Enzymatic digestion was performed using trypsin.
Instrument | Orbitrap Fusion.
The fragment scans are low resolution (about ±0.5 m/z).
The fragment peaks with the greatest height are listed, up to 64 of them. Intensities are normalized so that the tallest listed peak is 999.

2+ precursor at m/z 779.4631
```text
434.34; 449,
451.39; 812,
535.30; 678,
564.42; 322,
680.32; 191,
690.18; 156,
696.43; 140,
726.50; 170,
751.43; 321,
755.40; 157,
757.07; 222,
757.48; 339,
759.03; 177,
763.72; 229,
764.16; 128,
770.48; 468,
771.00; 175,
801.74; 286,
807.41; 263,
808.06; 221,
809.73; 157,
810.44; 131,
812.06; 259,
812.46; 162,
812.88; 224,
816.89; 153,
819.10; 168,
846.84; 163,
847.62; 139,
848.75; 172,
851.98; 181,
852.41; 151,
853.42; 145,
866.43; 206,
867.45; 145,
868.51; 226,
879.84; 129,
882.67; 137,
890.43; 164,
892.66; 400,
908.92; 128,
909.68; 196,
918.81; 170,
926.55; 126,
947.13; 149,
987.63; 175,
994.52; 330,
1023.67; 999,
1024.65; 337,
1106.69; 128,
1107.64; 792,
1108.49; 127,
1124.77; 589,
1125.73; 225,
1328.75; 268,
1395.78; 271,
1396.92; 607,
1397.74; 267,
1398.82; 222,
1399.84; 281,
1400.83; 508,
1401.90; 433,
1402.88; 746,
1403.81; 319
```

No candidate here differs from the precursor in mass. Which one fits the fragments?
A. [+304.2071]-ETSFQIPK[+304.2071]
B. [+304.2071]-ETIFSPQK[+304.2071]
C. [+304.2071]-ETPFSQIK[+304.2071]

Candidate C, [+304.2071]-ETPFSQIK[+304.2071].

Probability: 99%
Peak assignments: 434.34 -> b1, 451.39 -> y1, 535.30 -> b2, 564.42 -> y2, 770.48 -> prec-H2O++, 866.43 -> b5, 867.45 -> b5 M+1, 926.55 -> y5, 994.52 -> b6, 1023.67 -> y6, 1024.65 -> y6 M+1, 1106.69 -> y7-H2O, 1107.64 -> b7, 1108.49 -> b7 M+1, 1124.77 -> y7, 1125.73 -> y7 M+1